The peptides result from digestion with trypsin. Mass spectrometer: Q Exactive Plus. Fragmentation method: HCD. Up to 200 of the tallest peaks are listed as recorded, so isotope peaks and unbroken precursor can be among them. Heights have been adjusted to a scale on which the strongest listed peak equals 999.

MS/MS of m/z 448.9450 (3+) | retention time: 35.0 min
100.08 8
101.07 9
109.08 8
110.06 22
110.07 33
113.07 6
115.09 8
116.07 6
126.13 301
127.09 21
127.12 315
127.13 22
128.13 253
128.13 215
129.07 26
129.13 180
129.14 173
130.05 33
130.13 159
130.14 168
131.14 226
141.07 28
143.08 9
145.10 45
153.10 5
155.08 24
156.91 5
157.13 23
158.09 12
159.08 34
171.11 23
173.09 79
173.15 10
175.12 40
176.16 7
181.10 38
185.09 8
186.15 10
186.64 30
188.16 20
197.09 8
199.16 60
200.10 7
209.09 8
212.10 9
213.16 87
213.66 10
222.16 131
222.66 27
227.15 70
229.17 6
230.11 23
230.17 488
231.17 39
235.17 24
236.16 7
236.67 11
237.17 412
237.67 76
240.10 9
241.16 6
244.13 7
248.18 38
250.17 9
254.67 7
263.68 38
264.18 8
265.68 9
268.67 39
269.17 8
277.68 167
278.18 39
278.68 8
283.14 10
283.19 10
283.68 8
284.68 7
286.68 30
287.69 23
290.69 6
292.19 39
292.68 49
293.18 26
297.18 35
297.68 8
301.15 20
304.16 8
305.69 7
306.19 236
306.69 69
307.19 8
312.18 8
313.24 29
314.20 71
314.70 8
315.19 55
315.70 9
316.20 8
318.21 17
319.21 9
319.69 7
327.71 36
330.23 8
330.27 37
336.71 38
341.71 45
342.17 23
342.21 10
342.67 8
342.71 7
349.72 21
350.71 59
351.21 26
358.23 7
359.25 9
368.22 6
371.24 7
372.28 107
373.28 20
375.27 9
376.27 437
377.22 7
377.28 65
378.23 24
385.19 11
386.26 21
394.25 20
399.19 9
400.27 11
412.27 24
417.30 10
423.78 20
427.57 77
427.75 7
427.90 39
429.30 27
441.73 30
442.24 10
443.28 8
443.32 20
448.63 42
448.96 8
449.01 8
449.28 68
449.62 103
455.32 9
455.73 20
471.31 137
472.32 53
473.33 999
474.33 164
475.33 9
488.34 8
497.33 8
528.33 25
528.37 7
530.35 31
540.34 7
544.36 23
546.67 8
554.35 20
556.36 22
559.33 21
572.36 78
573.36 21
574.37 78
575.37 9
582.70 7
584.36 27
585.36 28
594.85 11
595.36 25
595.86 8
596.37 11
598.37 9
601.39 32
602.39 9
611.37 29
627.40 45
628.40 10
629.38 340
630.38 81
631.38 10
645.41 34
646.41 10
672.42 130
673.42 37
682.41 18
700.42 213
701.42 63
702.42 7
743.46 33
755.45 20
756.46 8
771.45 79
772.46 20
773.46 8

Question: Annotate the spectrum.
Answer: [(376.27, "y1"), (473.33, "y2"), (237.17, "y2^2"), (574.37, "y3"), (287.69, "y3^2"), (645.41, "y4"), (400.27, "b1"), (471.31, "b2"), (236.16, "b2^2"), (572.36, "b3"), (286.68, "b3^2"), (629.38, "b4"), (315.19, "b4^2"), (700.42, "b5"), (350.71, "b5^2"), (771.45, "b6"), (359.25, "y1-17"), (455.32, "y2-18"), (556.36, "y3-18"), (627.40, "y4-18"), (314.20, "y4-18^2"), (349.72, "y5-18^2"), (755.45, "y6-18"), (378.23, "y6-18^2"), (227.15, "b2-18^2"), (554.35, "b3-18"), (277.68, "b3-18^2"), (611.37, "b4-18"), (306.19, "b4-18^2"), (682.41, "b5-18"), (341.71, "b5-18^2"), (377.22, "b6-18^2"), (427.75, "b7-18^2"), (372.28, "a1"), (443.32, "a2"), (544.36, "a3"), (601.39, "a4"), (672.42, "a5"), (743.46, "a6"), (101.07, "internal-GA-28"), (115.09, "internal-AA-28"), (129.07, "internal-GA"), (141.07, "internal-TG-18"), (143.08, "internal-AA"), (145.10, "internal-AT-28"), (155.08, "internal-AT-18"), (159.08, "internal-TG"), (173.09, "internal-AT"), (200.10, "internal-GAA"), (212.10, "internal-ATG-18"), (230.11, "internal-ATG"), (244.13, "internal-AAT"), (301.15, "internal-ATGA"), (230.17, "tag ion"), (126.13, "tag reporter"), (127.12, "tag reporter"), (127.13, "tag reporter"), (128.13, "tag reporter"), (128.13, "tag reporter"), (129.13, "tag reporter"), (129.14, "tag reporter"), (130.13, "tag reporter"), (130.14, "tag reporter"), (131.14, "tag reporter"), (231.17, "tag ion 13C"), (237.67, "y2^2 13C"), (278.18, "b3-18^2 13C"), (278.68, "b3-18^2 13C2"), (306.69, "b4-18^2 13C"), (307.19, "b4-18^2 13C2"), (314.70, "y4-18^2 13C"), (315.70, "b4^2 13C"), (342.21, "b5-18^2 13C"), (342.71, "b5-18^2 13C2"), (351.21, "b5^2 13C"), (373.28, "a1 13C"), (377.28, "y1 13C"), (474.33, "y2 13C"), (475.33, "y2 13C2"), (573.36, "b3 13C"), (602.39, "a4 13C"), (628.40, "y4-18 13C"), (630.38, "b4 13C"), (631.38, "b4 13C2"), (646.41, "y4 13C"), (673.42, "a5 13C"), (701.42, "b5 13C"), (702.42, "b5 13C2"), (756.46, "y6-18 13C"), (772.46, "b6 13C"), (773.46, "b6 13C2")]

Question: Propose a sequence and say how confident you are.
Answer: (tmt)-K(ac)ATGAATPK(tmt)
Match confidence: 90%

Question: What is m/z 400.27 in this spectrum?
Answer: The m/z 400.27 peak is b1, meaning the first residue (K), charge 1+.

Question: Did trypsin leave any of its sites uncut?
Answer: Missed cleavages: none.

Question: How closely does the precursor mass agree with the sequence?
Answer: Calculated m/z: 448.9466; error: -3.5 ppm.